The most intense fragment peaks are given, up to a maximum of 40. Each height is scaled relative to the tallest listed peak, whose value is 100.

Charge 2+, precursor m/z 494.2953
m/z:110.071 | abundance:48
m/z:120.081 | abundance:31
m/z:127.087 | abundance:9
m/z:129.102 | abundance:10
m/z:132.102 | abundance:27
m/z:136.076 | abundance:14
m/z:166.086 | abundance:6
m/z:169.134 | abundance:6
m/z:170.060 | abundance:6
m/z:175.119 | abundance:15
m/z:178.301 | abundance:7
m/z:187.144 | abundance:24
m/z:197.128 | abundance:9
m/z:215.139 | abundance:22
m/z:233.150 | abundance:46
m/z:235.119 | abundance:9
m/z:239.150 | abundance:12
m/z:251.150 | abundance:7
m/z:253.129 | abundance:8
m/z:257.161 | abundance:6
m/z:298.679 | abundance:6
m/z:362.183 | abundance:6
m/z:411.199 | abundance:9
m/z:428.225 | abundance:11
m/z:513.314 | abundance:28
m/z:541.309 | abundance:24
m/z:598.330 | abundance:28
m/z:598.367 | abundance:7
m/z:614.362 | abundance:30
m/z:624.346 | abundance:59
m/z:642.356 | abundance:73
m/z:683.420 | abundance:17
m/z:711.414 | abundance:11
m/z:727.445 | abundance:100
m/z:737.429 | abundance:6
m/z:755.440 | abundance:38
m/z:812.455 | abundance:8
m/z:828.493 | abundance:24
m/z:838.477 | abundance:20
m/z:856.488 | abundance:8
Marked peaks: y1 +L (132.102), y2 +T (233.150), b4 (428.225), b5 +I (541.309), b6 +T (642.356), b7 +L (755.440), b8 +T (856.488), y2-H2O (215.139), b2-NH3 (239.150), b4-NH3 (411.199), b6-H2O (624.346), b7-H2O (737.429), b8-H2O (838.477), a5 (513.314), a6 (614.362), a7 (727.445), a8 (828.493)
Plausible peptides:
1) VRDGITLTL - 99%
Modified residues: none
Chemical formula: C43H78N12O14
Monoisotopic mass: 986.5760 Da
Precursor error: +0.0 ppm
Source protein: Voltage-dependent anion-selective channel protein 3 (O3P69_020226, A0AAW0TLF0)
Location: 250-258
Precursor neutral mass: 986.576 Da

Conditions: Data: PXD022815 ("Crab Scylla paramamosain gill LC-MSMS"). The sample comes from Scylla paramamosain. Proteins were digested with trypsin. Spectra from Orbitrap Fusion Lumos, fragmentation method HCD.